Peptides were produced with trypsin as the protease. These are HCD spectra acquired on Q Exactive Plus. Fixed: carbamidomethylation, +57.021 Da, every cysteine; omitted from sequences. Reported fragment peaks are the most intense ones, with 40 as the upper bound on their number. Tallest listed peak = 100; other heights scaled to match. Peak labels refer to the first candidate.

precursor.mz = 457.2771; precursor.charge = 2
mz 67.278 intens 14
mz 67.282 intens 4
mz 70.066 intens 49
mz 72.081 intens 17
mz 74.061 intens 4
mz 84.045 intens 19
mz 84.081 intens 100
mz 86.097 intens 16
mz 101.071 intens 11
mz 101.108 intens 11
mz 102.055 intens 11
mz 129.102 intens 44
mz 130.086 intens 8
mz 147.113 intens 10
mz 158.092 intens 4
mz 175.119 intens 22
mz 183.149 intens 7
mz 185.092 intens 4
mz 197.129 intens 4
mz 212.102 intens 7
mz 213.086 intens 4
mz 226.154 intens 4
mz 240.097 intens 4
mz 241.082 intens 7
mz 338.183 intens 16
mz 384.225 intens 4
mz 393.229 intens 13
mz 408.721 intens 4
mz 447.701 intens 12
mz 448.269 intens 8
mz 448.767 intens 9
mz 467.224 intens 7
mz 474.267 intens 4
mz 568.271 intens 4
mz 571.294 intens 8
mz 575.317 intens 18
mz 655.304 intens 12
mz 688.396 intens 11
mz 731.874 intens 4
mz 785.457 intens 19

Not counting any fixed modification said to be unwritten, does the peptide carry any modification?
No, none.

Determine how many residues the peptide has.
Length: 8 residues.

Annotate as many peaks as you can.
175.119 (y1 +R) | 474.267 (y4 +TTP) | 575.317 (y5 +T) | 688.396 (y6 +L) | 785.457 (y7 +P) | 393.229 (y7²⁺) | 226.154 (b2 +KP) | 158.092 (y1-NH3) | 384.225 (y7-H2O²⁺) | 101.108 (a1) | 448.269 (parent-H2O²⁺) | 448.767 (parent-NH3²⁺) | 70.066 (Imm-P) | 74.061 (Imm-T) | 84.081 (Imm-K-NH3) | 86.097 (Imm-L/I)

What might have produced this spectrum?
KPLTTTPR
How sure: 99%
Close rivals: none close

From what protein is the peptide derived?
Ribosomal RNA processing protein 1 homolog B (RRP1B, Q14684), residues 742 to 749.

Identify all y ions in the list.
y1, y4, y5, y6 and y7.